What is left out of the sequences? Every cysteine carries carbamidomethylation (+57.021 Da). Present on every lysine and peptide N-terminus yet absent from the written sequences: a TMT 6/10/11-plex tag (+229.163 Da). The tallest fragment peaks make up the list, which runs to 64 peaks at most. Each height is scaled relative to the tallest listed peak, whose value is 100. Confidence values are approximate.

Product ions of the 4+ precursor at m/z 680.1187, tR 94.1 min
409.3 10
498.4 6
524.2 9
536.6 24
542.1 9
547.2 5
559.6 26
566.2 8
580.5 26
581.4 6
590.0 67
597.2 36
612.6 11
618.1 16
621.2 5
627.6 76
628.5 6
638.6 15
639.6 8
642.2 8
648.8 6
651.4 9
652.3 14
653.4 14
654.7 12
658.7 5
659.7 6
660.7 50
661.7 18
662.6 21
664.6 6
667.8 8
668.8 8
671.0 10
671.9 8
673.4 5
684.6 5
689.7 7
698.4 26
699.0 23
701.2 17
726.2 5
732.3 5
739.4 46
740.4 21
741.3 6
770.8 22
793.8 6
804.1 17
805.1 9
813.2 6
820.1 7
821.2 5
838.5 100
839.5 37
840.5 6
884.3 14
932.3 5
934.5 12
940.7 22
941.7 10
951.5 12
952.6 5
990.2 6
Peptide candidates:
* RPPPSRPIPPAPNCIVSQDFSR 99%
Theoretical neutral mass: 2716.4434 Da
Precursor error: +0.8 ppm
Protein's organism: Homo sapiens
Observed mass: 2716.446 Da
Peak assignments: [(409.3, "y3"), (524.2, "y4"), (652.3, "y5"), (739.4, "y6"), (838.5, "y7"), (951.5, "y8"), (580.5, "b3"), (566.2, "b8++"), (698.4, "b11++"), (804.1, "b13++"), (884.3, "b14++"), (590.0, "b14+++"), (940.7, "b15++"), (627.6, "b15+++"), (990.2, "b16++"), (660.7, "b16+++"), (770.8, "b19+++"), (934.5, "y8-NH3"), (581.4, "b3 isotope"), (740.4, "y6 isotope"), (839.5, "y7 isotope"), (952.6, "y8 isotope")]

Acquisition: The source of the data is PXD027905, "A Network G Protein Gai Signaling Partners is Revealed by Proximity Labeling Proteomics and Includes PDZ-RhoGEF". This sample is of Homo sapiens origin. The sample was digested using trypsin. Instrument: Orbitrap Fusion (fragmentation by CID). Low-resolution MS/MS; allow 0.5 m/z on fragment masses.